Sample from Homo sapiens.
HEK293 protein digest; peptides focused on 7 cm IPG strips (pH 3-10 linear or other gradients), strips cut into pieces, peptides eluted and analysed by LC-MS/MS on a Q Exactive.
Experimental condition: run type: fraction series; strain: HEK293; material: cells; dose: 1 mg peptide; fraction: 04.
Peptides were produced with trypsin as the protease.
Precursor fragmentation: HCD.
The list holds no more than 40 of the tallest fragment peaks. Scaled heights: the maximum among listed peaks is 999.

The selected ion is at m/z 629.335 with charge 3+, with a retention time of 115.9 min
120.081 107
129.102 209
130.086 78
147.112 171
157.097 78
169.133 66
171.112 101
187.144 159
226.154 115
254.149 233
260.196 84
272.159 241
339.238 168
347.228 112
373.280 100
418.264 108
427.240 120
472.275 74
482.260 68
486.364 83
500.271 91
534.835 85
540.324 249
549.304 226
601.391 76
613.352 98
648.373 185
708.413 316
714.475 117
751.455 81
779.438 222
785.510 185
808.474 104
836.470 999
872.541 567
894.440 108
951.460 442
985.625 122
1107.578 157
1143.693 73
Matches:
* (+43.01)-LNRLPAAGVGDMVMATVK - 99%
Modified residues: carbamylation on the N-terminus; Theoretical neutral mass: 1884.9914 Da; Backbone bonds with an ion: 13 of 17; Protein: Large ribosomal subunit protein uL14 (RPL23, P62829); Taxon: Homo sapiens; Precursor neutral mass: 1884.983 Da; Stretches of unproven order: N2-R3, P5-A6, A7-G8, T16-V17
Ions assigned: a1 (129.102); y1-NH3 (130.086); y1 (147.112); b1 (157.097); internal ATV-H2O (254.149); internal ATV (272.159); y3 (347.228); y4 (418.264); b3 (427.240); b4 (540.324); y5 (549.304); y6 (648.373); b6 (708.413); a8 (808.474); b8 (836.470); y8 (894.440); y9 (951.460); b11 (1107.578)